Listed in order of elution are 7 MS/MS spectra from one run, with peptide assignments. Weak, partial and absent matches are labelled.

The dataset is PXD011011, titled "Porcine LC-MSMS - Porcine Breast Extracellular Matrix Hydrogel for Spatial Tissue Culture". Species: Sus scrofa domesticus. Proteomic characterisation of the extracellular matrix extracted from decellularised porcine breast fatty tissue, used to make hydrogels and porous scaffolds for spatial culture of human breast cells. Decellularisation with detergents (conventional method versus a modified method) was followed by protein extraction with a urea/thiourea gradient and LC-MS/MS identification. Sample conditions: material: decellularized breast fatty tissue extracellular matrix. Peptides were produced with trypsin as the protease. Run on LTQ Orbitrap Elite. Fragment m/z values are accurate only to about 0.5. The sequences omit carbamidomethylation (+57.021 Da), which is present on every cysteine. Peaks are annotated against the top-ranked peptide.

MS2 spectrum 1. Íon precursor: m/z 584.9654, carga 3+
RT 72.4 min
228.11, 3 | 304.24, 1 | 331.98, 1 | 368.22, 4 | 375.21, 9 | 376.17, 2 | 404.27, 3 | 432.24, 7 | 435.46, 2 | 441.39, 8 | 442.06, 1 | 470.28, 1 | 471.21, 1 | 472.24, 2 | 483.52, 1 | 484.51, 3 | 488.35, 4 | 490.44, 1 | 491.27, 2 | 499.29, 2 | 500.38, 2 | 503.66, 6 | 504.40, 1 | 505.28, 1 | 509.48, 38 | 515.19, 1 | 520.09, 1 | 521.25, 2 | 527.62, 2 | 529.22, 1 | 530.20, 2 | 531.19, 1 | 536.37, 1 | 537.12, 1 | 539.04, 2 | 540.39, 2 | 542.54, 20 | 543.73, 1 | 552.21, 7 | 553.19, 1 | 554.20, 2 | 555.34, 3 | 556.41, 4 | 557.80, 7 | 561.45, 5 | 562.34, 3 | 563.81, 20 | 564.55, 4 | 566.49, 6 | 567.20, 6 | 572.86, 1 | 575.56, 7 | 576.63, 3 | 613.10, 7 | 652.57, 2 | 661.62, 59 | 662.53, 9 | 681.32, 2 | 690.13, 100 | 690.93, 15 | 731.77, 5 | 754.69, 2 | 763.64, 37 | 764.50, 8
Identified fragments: [(228.11, "b3"), (375.21, "b4"), (376.17, "b4 iso1"), (432.24, "b5"), (441.39, "y14^3"), (484.51, "y10^2"), (499.29, "y5"), (509.48, "y16^3"), (542.54, "y17^3"), (613.10, "y13^2"), (661.62, "y14^2"), (690.13, "y15^2"), (763.64, "y16^2")]
Putative IDs:
- AGVM(+15.99)GPP(+15.99)GSRGPTGPAGVR	medium, 65%
- anything else	very low, 35%

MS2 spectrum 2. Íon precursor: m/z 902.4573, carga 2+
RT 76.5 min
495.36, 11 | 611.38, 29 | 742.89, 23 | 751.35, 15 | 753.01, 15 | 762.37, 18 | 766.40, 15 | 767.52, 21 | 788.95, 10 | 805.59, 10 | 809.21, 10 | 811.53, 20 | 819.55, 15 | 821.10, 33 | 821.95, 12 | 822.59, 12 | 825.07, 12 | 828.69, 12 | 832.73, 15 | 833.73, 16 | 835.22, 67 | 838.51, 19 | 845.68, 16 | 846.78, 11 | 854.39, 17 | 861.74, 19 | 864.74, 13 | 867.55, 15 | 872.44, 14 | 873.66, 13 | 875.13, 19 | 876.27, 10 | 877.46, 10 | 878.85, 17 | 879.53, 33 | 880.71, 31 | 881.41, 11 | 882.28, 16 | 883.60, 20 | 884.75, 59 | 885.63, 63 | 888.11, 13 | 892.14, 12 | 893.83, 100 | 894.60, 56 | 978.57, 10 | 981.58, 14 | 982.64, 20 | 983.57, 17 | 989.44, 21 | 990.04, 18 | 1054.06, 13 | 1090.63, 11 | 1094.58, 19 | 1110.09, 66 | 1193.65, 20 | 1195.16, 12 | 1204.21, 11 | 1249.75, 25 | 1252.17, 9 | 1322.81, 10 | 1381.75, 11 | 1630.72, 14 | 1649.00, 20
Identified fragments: [(611.38, "b6"), (767.52, "b8"), (805.59, "y8-NH3"), (822.59, "y8"), (854.39, "b9"), (879.53, "y9"), (893.83, "prec-H2O^2"), (982.64, "b11"), (1094.58, "y12"), (1193.65, "y13"), (1249.75, "b14"), (1322.81, "y14")]
Putative IDs:
- RGPNGEVGSAGPP(+15.99)GPP(+15.99)GLR	very low, 35%
- anything else	medium, 65%

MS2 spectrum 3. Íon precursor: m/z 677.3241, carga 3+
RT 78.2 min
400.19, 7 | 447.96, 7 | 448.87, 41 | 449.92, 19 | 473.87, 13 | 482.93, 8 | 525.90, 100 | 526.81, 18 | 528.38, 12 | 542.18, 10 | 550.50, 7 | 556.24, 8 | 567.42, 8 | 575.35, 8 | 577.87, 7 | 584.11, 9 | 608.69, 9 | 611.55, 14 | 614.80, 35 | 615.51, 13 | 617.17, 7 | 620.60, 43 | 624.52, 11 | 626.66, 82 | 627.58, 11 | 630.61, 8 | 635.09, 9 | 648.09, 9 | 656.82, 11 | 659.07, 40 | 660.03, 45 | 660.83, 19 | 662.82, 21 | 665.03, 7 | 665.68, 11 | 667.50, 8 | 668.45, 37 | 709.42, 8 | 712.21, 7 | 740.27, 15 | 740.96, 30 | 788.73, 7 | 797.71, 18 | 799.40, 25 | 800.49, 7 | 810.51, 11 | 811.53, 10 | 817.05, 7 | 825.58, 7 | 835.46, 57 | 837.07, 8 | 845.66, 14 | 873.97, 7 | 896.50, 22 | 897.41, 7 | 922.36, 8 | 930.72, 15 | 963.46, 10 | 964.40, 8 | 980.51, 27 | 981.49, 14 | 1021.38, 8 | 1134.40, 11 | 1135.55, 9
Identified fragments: [(400.19, "y9^2"), (448.87, "y10^2"), (525.90, "y12^2"), (542.18, "y6"), (611.55, "y14^2"), (668.45, "y15^2"), (712.21, "y16^2"), (740.27, "y17^2"), (799.40, "y9"), (800.49, "y9 iso1"), (817.05, "b19^2"), (845.66, "y19^2"), (873.97, "y20^2"), (896.50, "y10"), (897.41, "y10 iso1"), (930.72, "y21^2"), (980.51, "b11"), (981.49, "b11 iso1"), (1134.40, "b13"), (1135.55, "b13 iso1")]
Putative IDs:
- GLP(+15.99)GPP(+15.99)GSNGNPGPP(+15.99)GSSGPPGK	low, 55%
- GLP(+15.99)GPP(+15.99)GSNGNPGPPGSSGPP(+15.99)GK	very low, 10%
- GLP(+15.99)GP(+15.99)PGSNGNPGPP(+15.99)GSSGPPGK	very low, 5%
- anything else	very low, 30%

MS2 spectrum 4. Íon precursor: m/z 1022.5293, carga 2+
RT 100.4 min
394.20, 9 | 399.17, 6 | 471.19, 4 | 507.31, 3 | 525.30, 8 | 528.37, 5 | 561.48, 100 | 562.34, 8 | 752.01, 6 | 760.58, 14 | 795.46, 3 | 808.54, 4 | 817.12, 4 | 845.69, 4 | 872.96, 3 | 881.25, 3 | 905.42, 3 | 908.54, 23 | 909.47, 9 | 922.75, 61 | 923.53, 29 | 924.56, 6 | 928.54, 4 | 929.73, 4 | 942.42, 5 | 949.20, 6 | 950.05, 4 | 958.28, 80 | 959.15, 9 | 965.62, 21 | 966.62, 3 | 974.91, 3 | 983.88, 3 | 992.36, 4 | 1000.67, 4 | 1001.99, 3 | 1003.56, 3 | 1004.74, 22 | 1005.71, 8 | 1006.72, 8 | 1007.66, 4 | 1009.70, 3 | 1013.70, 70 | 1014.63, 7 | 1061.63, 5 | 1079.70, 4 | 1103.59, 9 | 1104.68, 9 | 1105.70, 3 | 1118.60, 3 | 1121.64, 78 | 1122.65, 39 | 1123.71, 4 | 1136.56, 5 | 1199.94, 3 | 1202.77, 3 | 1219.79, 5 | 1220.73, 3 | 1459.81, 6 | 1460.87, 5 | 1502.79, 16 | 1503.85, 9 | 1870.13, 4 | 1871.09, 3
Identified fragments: [(394.20, "b5-H2O"), (471.19, "y5"), (507.31, "b6-H2O"), (525.30, "b6"), (528.37, "y6"), (561.48, "y12^2"), (760.58, "y16^2"), (795.46, "y9"), (808.54, "b9"), (817.12, "y17^2"), (845.69, "y18^2"), (881.25, "y19^2"), (905.42, "b10-H2O"), (908.54, "y10"), (909.47, "y10 iso1"), (929.73, "y20^2"), (958.28, "y21^2"), (1013.70, "prec-H2O^2"), (1103.59, "y12-H2O"), (1118.60, "b12-H2O"), (1121.64, "y12"), (1122.65, "y12 iso1"), (1136.56, "b12"), (1219.79, "y13-NH3"), (1220.73, "y13-NH3 iso1"), (1502.79, "y16-NH3"), (1503.85, "y16-NH3 iso1"), (1870.13, "b21"), (1871.09, "b21 iso1")]
Putative IDs:
- EGPAGLP(+15.99)GIDGRP(+15.99)GPIGPAGAR	medium, 75%
- anything else	very low, 25%

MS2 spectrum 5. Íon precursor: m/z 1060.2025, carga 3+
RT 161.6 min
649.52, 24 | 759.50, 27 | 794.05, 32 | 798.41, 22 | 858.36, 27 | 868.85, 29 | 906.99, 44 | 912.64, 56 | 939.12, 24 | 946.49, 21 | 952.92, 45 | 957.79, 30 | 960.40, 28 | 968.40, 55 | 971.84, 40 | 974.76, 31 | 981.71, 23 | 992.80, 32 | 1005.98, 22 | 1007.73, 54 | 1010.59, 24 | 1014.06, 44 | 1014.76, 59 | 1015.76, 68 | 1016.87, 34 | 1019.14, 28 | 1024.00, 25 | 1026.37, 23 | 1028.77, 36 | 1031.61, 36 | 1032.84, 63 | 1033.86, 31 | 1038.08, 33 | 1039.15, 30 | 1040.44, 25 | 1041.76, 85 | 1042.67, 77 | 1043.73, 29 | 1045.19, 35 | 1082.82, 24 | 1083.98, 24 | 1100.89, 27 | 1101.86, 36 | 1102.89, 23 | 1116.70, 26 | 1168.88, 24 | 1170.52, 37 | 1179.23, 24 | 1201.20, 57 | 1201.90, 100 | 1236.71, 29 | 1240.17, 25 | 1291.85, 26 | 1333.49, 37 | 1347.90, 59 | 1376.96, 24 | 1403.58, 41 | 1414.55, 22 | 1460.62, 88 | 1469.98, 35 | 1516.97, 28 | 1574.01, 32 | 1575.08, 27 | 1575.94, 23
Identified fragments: [(649.52, "b6"), (759.50, "b7-H2O"), (957.79, "y8"), (1014.76, "y9"), (1082.82, "b21^2"), (1101.86, "y10"), (1102.89, "y10 iso1"), (1201.20, "y23^2"), (1291.85, "y25-H2O^2"), (1347.90, "y12"), (1403.58, "b27^2"), (1574.01, "b15"), (1575.08, "b15 iso1")]
Putative IDs:
- VTYLTAQGDPAEEVVGTVM(+15.99)VSGNQNDLLLK at M+1	very low, 35%
- VTYLTAQ(+0.98)GDPAEEVVGTVM(+15.99)VSGNQNDLLLK	very low, 15%
- anything else	low, 50%

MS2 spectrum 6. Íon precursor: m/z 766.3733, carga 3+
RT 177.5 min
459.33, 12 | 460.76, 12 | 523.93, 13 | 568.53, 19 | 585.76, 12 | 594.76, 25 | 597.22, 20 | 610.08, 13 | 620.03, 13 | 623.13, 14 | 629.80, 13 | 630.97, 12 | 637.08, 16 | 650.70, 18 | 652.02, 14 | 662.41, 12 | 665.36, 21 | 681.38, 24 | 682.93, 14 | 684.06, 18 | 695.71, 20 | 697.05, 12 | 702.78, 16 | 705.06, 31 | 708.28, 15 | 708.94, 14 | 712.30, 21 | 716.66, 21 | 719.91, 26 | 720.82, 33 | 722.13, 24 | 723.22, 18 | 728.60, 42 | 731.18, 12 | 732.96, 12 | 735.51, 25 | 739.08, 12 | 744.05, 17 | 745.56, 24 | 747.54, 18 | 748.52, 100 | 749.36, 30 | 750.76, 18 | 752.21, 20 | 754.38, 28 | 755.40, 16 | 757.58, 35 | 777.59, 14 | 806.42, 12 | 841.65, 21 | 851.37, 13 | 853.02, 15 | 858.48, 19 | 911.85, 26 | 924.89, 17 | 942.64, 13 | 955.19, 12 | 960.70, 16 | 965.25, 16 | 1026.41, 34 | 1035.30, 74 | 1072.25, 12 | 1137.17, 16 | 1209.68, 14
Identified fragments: none
Putative IDs: no peptide assigned

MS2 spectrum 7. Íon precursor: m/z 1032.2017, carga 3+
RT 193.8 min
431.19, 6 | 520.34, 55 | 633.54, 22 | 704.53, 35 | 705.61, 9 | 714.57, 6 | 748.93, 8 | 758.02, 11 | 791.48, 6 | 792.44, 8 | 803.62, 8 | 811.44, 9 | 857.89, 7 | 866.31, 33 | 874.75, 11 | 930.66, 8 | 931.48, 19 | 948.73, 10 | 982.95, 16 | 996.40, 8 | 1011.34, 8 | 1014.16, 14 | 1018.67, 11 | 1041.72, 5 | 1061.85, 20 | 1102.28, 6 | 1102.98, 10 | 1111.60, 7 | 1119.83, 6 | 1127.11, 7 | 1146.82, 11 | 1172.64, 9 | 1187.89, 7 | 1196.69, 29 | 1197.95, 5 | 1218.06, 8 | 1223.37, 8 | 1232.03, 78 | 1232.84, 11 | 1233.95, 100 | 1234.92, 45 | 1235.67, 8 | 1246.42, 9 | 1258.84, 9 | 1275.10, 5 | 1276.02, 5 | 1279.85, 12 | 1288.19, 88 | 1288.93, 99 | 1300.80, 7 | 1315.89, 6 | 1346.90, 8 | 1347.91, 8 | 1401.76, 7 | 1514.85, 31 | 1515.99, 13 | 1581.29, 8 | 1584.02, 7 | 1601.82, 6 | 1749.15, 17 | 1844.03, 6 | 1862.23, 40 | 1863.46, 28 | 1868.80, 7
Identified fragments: [(520.34, "y4"), (633.54, "y5"), (704.53, "y6"), (705.61, "y6 iso1"), (758.02, "b15^2"), (792.44, "b16-H2O^2"), (803.62, "y7"), (811.44, "b9"), (866.31, "b17-H2O^2"), (874.75, "y8"), (931.48, "b18^2"), (1018.67, "y18-H2O^2"), (1041.72, "b11"), (1102.28, "b21-H2O^2"), (1119.83, "y10-NH3"), (1146.82, "b22^2"), (1172.64, "b12"), (1232.03, "b24^2"), (1233.95, "y11"), (1234.92, "y11 iso1"), (1288.19, "b25^2"), (1300.80, "b13"), (1346.90, "y12"), (1347.91, "y12 iso1"), (1401.76, "b14"), (1514.85, "b15"), (1515.99, "b15 iso1"), (1584.02, "b16-H2O"), (1601.82, "b16"), (1749.15, "b17"), (1844.03, "b18-H2O"), (1862.23, "b18")]
Putative IDs:
- GIGIGNADITEMQTISFIPDFAVAIPTFR	high, 99%
PTMs: none
Mass error: -0.4 ppm